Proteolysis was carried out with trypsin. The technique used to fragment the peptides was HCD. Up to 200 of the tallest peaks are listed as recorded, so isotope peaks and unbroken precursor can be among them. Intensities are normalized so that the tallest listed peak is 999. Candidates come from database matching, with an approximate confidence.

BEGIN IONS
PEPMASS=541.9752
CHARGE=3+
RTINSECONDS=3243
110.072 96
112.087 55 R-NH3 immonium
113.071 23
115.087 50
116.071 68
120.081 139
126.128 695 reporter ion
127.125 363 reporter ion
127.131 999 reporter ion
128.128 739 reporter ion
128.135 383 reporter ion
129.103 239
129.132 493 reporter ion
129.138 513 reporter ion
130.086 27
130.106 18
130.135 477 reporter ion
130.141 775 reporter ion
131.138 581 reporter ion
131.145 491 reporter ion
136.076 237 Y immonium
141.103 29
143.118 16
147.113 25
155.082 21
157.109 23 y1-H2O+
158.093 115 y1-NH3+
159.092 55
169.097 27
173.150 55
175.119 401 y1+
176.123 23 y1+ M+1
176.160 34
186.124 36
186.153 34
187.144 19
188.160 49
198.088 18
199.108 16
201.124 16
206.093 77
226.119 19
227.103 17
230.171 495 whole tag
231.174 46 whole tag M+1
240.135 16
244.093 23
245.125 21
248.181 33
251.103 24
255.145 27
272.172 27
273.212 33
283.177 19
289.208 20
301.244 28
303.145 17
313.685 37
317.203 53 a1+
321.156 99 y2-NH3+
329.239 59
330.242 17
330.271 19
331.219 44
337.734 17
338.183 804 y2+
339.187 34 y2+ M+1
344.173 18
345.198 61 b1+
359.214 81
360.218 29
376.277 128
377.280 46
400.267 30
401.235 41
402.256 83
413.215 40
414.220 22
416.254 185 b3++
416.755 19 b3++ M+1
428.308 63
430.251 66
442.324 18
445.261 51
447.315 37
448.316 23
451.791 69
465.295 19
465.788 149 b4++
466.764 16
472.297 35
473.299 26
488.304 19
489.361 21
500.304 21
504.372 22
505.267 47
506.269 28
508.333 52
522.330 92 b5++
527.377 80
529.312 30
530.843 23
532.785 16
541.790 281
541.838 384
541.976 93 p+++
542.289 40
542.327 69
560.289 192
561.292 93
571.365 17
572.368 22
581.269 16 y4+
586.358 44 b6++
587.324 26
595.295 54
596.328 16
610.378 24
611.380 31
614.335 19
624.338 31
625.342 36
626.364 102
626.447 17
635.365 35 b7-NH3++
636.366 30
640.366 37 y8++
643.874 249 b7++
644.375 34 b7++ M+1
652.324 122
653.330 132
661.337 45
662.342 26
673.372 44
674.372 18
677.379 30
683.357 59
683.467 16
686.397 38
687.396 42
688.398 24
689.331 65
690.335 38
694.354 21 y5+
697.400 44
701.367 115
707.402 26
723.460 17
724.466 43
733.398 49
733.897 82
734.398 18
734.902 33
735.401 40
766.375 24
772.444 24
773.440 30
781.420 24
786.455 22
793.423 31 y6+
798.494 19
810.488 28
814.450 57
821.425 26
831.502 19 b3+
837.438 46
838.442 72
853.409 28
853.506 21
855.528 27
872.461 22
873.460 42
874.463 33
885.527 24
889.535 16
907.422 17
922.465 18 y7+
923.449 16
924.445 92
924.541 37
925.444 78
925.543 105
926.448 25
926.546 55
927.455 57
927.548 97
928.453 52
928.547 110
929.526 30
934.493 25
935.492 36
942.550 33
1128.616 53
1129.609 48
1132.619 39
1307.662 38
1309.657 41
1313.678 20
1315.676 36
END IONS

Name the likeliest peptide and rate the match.
[TMT6plex]-DK[TMT6plex]EVLQDYR [near certain, 99%]

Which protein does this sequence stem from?
Glutamyl-tRNA(Gln) amidotransferase subunit B, mitochondrial (GatB, Q9VCD0), residues 286 to 294.

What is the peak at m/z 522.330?
Peak m/z 522.330 -> b5++: the first 5 residues (DKEVL), charge 2+.